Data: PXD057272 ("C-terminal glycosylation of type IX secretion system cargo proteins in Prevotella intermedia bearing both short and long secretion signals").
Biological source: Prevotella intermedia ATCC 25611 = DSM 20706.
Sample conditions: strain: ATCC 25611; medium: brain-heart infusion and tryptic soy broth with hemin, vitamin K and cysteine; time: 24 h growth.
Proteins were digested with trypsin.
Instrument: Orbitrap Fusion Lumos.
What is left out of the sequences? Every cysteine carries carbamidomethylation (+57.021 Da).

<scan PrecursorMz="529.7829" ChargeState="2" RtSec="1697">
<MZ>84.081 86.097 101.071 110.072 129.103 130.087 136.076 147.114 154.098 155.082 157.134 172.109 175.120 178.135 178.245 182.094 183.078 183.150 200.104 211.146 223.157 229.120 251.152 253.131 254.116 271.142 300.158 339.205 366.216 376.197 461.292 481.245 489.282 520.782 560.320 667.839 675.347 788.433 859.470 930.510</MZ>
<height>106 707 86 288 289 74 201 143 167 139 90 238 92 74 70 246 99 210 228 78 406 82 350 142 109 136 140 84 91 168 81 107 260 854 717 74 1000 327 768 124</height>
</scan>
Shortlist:
1) QAALDALNSR | 99%
Modifications: none
Calculated monoisotopic mass: 1057.5516 Da
Mass error: -0.4 ppm
Matched intensity: 70%
Bonds covered: 8 of 9
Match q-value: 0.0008
Peak labels:
imm(L/I)	86.097
a1+	101.071
a2+	172.109
y1+	175.120
b2-H2O+	182.094
b2-NH3+	183.078
b2+	200.104
internal-LD	229.120
b3-H2O+	253.131
b3-NH3+	254.116
b3+	271.142
internal-ALD	300.158
b4-H2O+	366.216
y3+	376.197
b5-H2O+	481.245
y4+	489.282
parent-H2O++	520.782
y5+	560.320
y6+	675.347
y7+	788.433
y8+	859.470
y9+	930.510